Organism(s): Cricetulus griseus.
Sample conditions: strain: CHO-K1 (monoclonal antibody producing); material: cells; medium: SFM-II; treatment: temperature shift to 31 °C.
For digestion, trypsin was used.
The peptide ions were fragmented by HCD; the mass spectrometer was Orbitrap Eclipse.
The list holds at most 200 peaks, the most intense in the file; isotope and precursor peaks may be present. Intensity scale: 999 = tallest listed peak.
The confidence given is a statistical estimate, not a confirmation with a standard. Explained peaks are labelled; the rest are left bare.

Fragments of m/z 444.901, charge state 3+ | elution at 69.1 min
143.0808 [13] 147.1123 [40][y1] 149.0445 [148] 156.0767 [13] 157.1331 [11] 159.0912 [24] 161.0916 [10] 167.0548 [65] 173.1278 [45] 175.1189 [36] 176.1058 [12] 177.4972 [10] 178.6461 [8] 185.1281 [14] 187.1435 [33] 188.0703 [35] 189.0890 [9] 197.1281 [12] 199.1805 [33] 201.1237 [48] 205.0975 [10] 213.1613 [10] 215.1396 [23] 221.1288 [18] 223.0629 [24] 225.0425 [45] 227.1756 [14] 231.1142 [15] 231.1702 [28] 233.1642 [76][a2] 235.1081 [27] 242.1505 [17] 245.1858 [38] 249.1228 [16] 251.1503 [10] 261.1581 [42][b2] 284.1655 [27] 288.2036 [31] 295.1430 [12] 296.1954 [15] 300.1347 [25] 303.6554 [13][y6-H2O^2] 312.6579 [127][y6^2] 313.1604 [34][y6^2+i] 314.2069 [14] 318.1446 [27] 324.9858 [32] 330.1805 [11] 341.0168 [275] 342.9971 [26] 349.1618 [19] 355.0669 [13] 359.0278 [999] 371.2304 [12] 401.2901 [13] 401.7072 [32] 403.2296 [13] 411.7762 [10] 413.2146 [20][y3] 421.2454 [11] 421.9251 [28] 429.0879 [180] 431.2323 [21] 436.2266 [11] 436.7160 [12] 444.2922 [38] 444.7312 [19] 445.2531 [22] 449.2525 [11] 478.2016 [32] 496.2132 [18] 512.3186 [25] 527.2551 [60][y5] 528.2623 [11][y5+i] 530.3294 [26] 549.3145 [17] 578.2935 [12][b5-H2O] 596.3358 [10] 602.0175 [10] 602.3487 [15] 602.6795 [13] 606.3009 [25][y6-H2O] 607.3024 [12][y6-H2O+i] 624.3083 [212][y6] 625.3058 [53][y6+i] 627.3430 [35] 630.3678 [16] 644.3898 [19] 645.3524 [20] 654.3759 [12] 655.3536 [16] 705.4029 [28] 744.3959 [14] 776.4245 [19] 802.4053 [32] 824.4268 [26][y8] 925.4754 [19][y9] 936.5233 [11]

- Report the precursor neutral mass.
  M = (m/z − 1.00728) × 3 = 1331.681 Da.

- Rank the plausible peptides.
  LFFTSIPGGHEK
Conf.: 0.99
Other contenders: -

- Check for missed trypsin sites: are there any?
  Zero.

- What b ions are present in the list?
  b2.